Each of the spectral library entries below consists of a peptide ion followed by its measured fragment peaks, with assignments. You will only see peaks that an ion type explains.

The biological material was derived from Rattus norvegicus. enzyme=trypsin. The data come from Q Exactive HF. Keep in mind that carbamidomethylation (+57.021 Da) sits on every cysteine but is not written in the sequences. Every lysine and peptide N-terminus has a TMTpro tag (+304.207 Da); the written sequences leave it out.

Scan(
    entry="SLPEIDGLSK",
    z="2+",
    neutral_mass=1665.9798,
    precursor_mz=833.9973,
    masses=np.array([305.214, 392.246, 451.320, 477.336, 487.320, 505.331, 538.352, 651.436, 708.458, 731.426, 823.485, 844.510, 936.569, 959.537, 1016.559, 1101.650, 1129.643, 1162.664, 1216.677, 1275.751, 1666.989]),
    heights=np.array([3, 10, 5, 3, 2, 13, 6, 1, 14, 5, 4, 3, 4, 10, 2, 1, 3, 18, 2, 3, 100]),
    label=["cleaved tag", "b1", "y1", "a2", "b2-H2O", "b2", "y2", "y3", "y4", "b4", "y5", "b5", "y6", "b6", "b7", "a8", "b8", "y8", "b9", "y9", "parent"]
)
Posterior probability: 99%

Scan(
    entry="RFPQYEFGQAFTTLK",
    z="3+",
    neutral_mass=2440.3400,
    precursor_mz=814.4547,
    masses=np.array([120.081, 136.076, 226.119, 305.215, 451.320, 461.317, 564.404, 591.356, 608.381, 665.452, 766.500, 816.470, 913.568, 968.563, 979.537, 984.605, 996.563, 1097.606, 1108.575, 1125.601, 1169.684, 1244.675, 1272.670, 1329.692, 1429.756, 1457.750, 1500.795, 1511.764, 1528.788, 1647.861, 1675.855, 1748.906, 1758.893, 1776.903, 1849.956, 1859.942, 1877.948, 1963.037, 1973.018]),
    heights=np.array([26, 9, 5, 18, 68, 5, 29, 6, 6, 31, 37, 9, 23, 9, 4, 13, 6, 16, 8, 22, 4, 5, 12, 30, 42, 100, 26, 7, 81, 19, 32, 8, 13, 15, 4, 16, 10, 6, 4]),
    label=["F immonium", "Y immonium", "PQ internal", "cleaved tag", "y1", "b1", "y2", "b2-NH3", "b2", "y3", "y4", "b4-NH3", "y5", "a5", "b5-NH3", "y6", "b5", "a6", "b6-NH3", "b6", "y8", "a7", "b7", "b8", "a9", "b9", "a10", "b10-NH3", "b10", "a11", "b11", "a12", "b12-H2O", "b12", "a13", "b13-H2O", "b13", "y14-H2O", "b14-H2O"]
)
Posterior probability: 99%

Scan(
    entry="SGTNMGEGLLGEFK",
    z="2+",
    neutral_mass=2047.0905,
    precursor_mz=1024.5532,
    masses=np.array([305.214, 364.251, 392.247, 449.268, 451.320, 522.321, 550.315, 598.389, 636.365, 664.358, 709.420, 727.432, 767.403, 784.453, 795.398, 852.420, 897.537, 953.469, 981.463, 1010.621, 1038.485, 1067.643, 1123.574, 1133.559, 1134.547, 1151.569, 1196.685, 1236.661, 1246.643, 1253.706, 1264.654, 1321.676, 1384.748, 1422.728, 1450.718, 1498.791, 1569.793, 1597.785, 1599.845, 1656.860]),
    heights=np.array([37, 5, 29, 10, 66, 8, 18, 62, 6, 49, 5, 21, 17, 100, 43, 25, 63, 13, 59, 15, 56, 61, 28, 5, 4, 83, 13, 9, 4, 45, 58, 23, 20, 7, 44, 10, 6, 21, 4, 16]),
    label=["cleaved tag", "a1", "b1", "b2", "y1", "a3", "b3", "y2", "a4", "b4", "y3-H2O", "y3", "a5", "y4", "b5", "b6", "y5", "a7", "b7", "y6", "b8", "y7", "a9", "b9-H2O", "b9-NH3", "b9", "y8", "a10", "b10-H2O", "y9", "b10", "b11", "y10", "a12", "b12", "y11", "a13", "b13", "y12", "y13"]
)
Posterior probability: 99%

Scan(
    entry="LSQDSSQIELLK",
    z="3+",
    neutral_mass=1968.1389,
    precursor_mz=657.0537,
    masses=np.array([147.076, 157.061, 175.071, 185.056, 198.087, 203.066, 214.155, 215.139, 216.098, 225.123, 242.150, 243.134, 244.093, 285.119, 303.130, 305.214, 331.125, 353.181, 356.218, 371.192, 390.303, 418.298, 451.320, 487.320, 505.330, 564.404, 605.395, 615.379, 633.389, 677.488, 731.388, 748.416, 788.520, 806.530, 807.453, 817.437, 835.448, 894.485, 904.469, 919.614, 922.480, 1022.544, 1032.527, 1050.538, 1145.608, 1163.622, 1292.666, 1405.750]),
    heights=np.array([2, 3, 5, 1, 4, 3, 3, 9, 12, 3, 2, 12, 4, 2, 2, 7, 6, 2, 2, 2, 4, 40, 100, 4, 17, 73, 2, 12, 28, 39, 6, 78, 9, 40, 9, 12, 54, 5, 39, 11, 29, 10, 23, 69, 2, 17, 10, 1]),
    label=["SS-CO internal", "SS-H2O internal", "SS internal", "DS-H2O internal", "SQ-H2O internal", "DS internal", "QI-CO internal", "IE-CO internal", "SQ internal", "IE-H2O internal", "QI internal", "IE internal", "QD internal", "SSQ-H2O internal", "SSQ internal", "cleaved tag", "SQD internal", "QIE-H2O internal", "IEL internal", "QIE internal", "a1", "b1", "y1", "b2-H2O", "b2", "y2", "a3", "b3-H2O", "b3", "y3", "b4-NH3", "b4", "y4-H2O", "y4", "a5", "b5-H2O", "b5", "a6", "b6-H2O", "y5", "b6", "a7", "b7-H2O", "b7", "b8-H2O", "b8", "b9", "b10"]
)
Posterior probability: 99%

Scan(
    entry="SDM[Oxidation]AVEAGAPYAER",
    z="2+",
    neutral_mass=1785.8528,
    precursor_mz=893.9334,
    masses=np.array([175.119, 305.214, 364.252, 392.247, 479.278, 507.273, 590.310, 618.288, 635.314, 661.347, 706.351, 725.345, 760.416, 763.373, 824.415, 834.410, 889.464, 953.454, 960.496, 963.453, 1017.518, 1024.493, 1062.521, 1081.515, 1088.555, 1133.558, 1152.552, 1216.596, 1331.623]),
    heights=np.array([38, 9, 10, 17, 32, 47, 9, 23, 28, 17, 9, 12, 18, 18, 16, 64, 20, 10, 13, 15, 17, 8, 24, 10, 32, 61, 17, 100, 24]),
    label=["y1", "cleaved tag", "a1", "b1", "a2", "b2", "b3-CH4SO", "y5-NH3", "y5", "b4-CH4SO", "y6", "b4", "b5-CH4SO", "y7", "b5", "y8", "b6-CH4SO", "b6", "b7-CH4SO", "y9", "b8-CH4SO", "b7", "y10", "b8", "b9-CH4SO", "y11", "b9", "y12-CH4SO", "y13-CH4SO"]
)
Posterior probability: 99%